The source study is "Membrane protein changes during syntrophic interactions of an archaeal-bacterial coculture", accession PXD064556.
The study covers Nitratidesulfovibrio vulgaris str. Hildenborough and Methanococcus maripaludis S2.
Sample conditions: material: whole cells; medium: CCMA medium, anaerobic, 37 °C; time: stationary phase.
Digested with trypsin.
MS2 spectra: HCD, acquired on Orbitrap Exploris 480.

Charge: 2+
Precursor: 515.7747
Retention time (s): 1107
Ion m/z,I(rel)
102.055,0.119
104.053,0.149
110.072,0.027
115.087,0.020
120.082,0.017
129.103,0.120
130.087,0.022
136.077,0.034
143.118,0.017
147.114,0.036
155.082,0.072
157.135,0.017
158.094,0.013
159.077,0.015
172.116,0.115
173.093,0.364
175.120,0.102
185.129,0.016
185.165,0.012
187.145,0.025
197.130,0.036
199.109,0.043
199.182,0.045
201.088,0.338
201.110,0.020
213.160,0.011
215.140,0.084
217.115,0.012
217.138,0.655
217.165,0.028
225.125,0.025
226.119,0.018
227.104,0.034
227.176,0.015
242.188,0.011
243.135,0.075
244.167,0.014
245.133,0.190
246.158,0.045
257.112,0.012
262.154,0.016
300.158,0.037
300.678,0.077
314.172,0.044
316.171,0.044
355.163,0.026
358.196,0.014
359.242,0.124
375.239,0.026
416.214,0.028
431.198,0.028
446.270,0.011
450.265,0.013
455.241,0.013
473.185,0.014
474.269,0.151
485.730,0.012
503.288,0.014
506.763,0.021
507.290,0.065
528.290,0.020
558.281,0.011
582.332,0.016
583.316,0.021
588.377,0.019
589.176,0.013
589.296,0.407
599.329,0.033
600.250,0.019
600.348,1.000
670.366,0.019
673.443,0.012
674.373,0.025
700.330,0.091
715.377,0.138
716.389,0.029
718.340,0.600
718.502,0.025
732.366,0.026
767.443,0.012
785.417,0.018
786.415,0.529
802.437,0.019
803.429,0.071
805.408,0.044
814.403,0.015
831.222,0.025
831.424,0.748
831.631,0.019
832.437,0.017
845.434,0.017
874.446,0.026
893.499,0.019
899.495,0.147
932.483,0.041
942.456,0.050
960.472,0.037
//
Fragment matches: {"104.053": "imm M", "158.094": "y1-17", "175.120": "y1", "217.138": "a2", "245.133": "b2", "262.154": "y2", "300.158": "internal LAD", "300.678": "y5^2", "316.171": "b3", "358.196": "y6^2", "375.239": "y3", "431.198": "b4", "506.763": "parent-18^2", "582.332": "y5-18", "583.316": "y5-17", "600.348": "y5", "715.377": "y6", "786.415": "y7", "899.495": "y8"}
ID: MLADPQLSR
Confidence: almost certain
PTMs: none | Monoisotopic mass: 1029.5277 Da | Precursor mass error: +6.9 ppm | Bonds covered: 7 of 8 | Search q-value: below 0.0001 | Protein match: Iron-sulfur cluster-binding protein (DVU_1782, Q72B56) | Residues: 300-308 | Precursor neutral mass: 1029.535 Da | Order not shown by the fragments: P5-Q6
Likely interfering peptide: AELEDDLAR, charge 2, m/z 516.26; its peaks: b2 201.088, y2 246.158, b3 314.172, y3 359.242, y4 474.269, y5 589.296, y6 718.340, y7 831.424, y8 960.472